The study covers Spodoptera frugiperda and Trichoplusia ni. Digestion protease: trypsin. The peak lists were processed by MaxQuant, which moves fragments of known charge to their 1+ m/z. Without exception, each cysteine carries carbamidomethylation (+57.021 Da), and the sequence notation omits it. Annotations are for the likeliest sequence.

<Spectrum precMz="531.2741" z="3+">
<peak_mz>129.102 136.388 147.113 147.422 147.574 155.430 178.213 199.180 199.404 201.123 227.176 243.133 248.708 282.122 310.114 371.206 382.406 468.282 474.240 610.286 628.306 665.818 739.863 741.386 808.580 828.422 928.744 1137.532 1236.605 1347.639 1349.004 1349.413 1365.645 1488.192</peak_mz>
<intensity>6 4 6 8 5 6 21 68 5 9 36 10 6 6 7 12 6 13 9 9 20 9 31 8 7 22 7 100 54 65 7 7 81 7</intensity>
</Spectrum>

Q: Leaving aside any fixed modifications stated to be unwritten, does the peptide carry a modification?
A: Yes, list deamidation on N5.

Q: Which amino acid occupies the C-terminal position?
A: Lysine (K).

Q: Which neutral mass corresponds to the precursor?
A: That works out to 1590.800 Da: (m/z − 1.00728) × 3.

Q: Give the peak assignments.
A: 147.113 is y1, 371.206 is y3, 628.306 is y6, 741.386 is y7, 828.422 is y8, 1137.532 is y11, 1236.605 is y12, 1365.645 is y13, 739.863 is y14++, 227.176 is b2, 129.102 is y1-H2O, 1347.639 is y13-H2O, 474.240 is b9-NH3++, 199.180 is a2, 201.123 is int(SI), 243.133 is int(LE), 282.122 is int(GHS), 310.114 is int(N(+0.98)GH)

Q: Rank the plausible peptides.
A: ILEVN(+0.98)GHSIAGESHK
Chance of being right: 95%

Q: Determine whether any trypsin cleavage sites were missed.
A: The peptide contains none.

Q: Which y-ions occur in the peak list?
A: y1, y3, y6, y7, y8, y11, y12, y13 and y14.